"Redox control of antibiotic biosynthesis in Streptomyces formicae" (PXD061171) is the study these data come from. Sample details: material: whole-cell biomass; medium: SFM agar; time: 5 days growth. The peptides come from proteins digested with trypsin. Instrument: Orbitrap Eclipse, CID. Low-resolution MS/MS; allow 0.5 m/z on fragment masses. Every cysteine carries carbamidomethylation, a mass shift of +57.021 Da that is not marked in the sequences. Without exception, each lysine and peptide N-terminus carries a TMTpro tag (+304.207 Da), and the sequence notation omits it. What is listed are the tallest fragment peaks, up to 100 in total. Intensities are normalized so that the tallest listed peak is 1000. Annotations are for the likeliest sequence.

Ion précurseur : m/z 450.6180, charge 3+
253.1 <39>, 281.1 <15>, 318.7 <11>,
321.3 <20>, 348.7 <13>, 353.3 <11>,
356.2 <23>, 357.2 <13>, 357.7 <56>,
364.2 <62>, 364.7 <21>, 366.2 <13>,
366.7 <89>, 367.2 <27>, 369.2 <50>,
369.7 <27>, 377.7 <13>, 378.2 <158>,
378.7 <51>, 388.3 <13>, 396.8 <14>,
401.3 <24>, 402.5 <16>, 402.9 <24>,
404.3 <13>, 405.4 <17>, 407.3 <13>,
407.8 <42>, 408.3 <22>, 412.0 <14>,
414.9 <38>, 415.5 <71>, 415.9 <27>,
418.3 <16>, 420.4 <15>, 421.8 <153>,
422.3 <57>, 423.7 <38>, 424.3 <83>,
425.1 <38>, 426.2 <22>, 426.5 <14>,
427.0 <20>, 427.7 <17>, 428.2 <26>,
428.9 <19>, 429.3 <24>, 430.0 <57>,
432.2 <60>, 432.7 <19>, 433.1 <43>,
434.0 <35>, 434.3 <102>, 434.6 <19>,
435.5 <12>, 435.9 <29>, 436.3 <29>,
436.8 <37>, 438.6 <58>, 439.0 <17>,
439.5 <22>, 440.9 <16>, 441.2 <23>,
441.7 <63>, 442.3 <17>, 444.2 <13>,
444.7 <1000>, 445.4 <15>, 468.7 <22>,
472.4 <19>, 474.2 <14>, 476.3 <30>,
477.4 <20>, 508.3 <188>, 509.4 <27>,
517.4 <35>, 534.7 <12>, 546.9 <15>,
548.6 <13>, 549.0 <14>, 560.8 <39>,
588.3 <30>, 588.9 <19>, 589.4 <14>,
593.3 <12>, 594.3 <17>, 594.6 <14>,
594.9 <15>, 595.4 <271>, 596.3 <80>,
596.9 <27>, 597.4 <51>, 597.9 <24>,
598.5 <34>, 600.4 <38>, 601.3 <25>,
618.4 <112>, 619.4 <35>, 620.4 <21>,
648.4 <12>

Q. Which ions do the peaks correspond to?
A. 366.7 = y4++; 378.2 = b4++; 421.8 = b5++; 434.3 = y1-NH3+; 444.7 = prec-H2O+++; 508.3 = y2+; 509.4 = y2+ M+1; 517.4 = b2+; 595.4 = y3+; 596.3 = y3+ M+1; 618.4 = b3+; 619.4 = b3+ M+1

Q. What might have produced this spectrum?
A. VITHSGK (90%)

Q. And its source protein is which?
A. Secreted protein (KY5_1819c, A0A291Q5S1), residues 80 to 86.

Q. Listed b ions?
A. b2, b3, b4 and b5.